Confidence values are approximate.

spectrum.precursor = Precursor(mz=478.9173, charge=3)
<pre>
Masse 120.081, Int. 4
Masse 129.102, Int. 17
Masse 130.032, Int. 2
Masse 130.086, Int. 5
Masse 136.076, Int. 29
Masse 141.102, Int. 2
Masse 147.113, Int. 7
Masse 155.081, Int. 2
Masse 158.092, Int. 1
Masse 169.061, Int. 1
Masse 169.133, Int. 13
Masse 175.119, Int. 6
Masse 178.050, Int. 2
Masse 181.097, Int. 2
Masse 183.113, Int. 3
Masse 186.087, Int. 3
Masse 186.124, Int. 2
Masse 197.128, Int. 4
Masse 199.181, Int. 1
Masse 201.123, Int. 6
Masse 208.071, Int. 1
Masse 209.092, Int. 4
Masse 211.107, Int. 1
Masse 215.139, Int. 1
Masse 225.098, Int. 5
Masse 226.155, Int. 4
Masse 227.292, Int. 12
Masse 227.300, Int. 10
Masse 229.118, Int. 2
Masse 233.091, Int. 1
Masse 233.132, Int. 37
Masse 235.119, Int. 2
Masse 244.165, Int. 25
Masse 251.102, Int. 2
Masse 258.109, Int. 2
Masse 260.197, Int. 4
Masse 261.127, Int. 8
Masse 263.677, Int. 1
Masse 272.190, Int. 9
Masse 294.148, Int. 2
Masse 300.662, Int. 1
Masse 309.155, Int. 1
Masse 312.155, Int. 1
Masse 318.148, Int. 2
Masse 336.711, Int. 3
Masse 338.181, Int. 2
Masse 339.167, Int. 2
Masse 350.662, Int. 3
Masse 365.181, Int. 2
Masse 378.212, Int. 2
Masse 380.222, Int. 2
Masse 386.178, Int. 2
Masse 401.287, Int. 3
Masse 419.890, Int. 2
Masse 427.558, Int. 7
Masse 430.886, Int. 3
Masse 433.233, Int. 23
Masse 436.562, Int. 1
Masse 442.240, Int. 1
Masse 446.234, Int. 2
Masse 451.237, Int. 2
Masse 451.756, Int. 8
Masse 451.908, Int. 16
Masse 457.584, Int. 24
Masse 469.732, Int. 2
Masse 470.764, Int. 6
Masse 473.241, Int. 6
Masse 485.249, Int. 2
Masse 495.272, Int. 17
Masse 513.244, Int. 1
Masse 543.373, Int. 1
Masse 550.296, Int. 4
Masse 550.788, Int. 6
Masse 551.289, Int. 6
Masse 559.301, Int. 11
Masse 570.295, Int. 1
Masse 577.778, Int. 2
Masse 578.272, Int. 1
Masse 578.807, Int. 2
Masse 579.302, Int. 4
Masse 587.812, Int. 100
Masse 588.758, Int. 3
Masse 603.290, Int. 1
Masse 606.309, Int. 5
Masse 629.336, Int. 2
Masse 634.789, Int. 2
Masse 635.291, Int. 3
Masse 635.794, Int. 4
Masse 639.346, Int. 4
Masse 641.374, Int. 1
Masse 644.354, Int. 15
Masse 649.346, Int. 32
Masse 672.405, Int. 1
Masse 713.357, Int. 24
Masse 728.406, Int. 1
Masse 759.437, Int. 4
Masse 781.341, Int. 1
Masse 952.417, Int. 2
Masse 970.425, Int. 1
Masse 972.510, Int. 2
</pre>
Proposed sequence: M(ox)LGQSTEELRVR
Posterior probability: 99%
Next best: -
Bonds covered: 8 of 11; Source protein: Apolipoprotein E (APOE, P02649); Location: 143-154; Measured neutral mass: 1433.730 Da; Specificity: one end was not made by the enzyme
Ion assignments:
* 158.092 = y1-NH3
* 175.119 = y1
* 197.128 = b2-CH4SO
* 233.132 = a2
* 261.127 = b2
* 263.677 = y4-NH3++
* 272.190 = y4++
* 318.148 = b3
* 336.711 = y5++
* 451.756 = y7++
* 457.584 = p-CH4SO+++
* 473.241 = p-NH3+++
* 495.272 = y8++
* 543.373 = y4
* 550.296 = y9-H2O++
* 550.788 = y9-NH3++
* 551.289 = y9-NH3++ M+1
* 559.301 = y9++
* 578.807 = y10-H2O++
* 579.302 = y10-NH3++
* 587.812 = y10++
* 644.354 = y11++
* 972.510 = y8-NH3

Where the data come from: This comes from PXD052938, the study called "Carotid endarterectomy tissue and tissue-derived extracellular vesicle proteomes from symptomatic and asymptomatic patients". Sample origin: Homo sapiens. Carotid endarterectomy specimens from symptomatic and asymptomatic patients were dissected into the maximally diseased plaque zone and adjacent marginal zones. Extracellular vesicles were isolated from each region and profiled by label-free proteomics alongside a subset of intact tissues. The aim is to see how the plaque vesicle proteome differs by symptom status and tissue region. Proteolytic enzyme: trypsin. Setup: Orbitrap Exploris 480, HCD.